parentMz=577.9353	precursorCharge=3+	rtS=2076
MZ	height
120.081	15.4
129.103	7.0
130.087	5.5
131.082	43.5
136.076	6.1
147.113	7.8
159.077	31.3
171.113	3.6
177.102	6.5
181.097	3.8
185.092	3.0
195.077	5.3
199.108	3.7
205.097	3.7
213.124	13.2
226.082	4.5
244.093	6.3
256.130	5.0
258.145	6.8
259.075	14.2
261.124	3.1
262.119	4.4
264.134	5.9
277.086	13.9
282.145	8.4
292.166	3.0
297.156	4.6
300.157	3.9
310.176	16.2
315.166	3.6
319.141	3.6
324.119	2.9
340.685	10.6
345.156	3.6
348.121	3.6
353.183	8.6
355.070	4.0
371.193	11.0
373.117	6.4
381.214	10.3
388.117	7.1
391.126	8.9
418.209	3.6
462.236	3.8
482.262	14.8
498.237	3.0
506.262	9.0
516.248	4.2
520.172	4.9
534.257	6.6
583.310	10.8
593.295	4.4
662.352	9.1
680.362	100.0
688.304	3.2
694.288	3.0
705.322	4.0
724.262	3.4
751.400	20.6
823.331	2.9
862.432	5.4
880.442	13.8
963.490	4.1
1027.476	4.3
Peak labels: 147.113 y1, 310.176 y2, 381.214 y3, 482.262 y4, 583.310 y5, 680.362 y6, 340.685 y6++, 751.400 y7, 880.442 y8, 1027.476 y9, 159.077 b2, 258.145 b3, 315.166 b4, 462.236 b5, 705.322 b7, 129.103 y1-H2O, 130.087 y1-NH3, 292.166 y2-H2O, 662.352 y6-H2O, 862.432 y8-H2O, 297.156 b4-H2O, 131.082 a2, 171.113 int. AV, 177.102 int. GF-CO, 181.097 int. PT-H2O, 199.108 int. PT, 205.097 int. GF, 226.082 int. NE-H2O, 244.093 int. NE, 259.075 int. EM(+15.99)-H2O, 262.119 int. FN, 277.086 int. EM(+15.99), 282.145 int. PTT-H2O, 300.157 int. PTT, 319.141 int. GFN, 348.121 int. M(+15.99)EA, 371.193 int. APTT, 373.117 int. NEM(+15.99)-H2O, 391.126 int. NEM(+15.99), 418.209 int. VGFN, 520.172 int. NEM(+15.99)E, 534.257 int. PTTAY, 120.081 immonium F, 136.076 immonium Y
First choice: SAVGFNEM(+15.99)EAPTTAYK (99%)
Elemental formula: C75H114N18O27S | Calculated monoisotopic mass: 1730.7822 Da | Precursor mass error: +1.1 ppm | Intensity explained: 83% | Bond coverage: 13 of 15

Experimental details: Organism of origin: Homo sapiens. The protein sample was treated with trypsin for digestion. Fragmentation was done with HCD.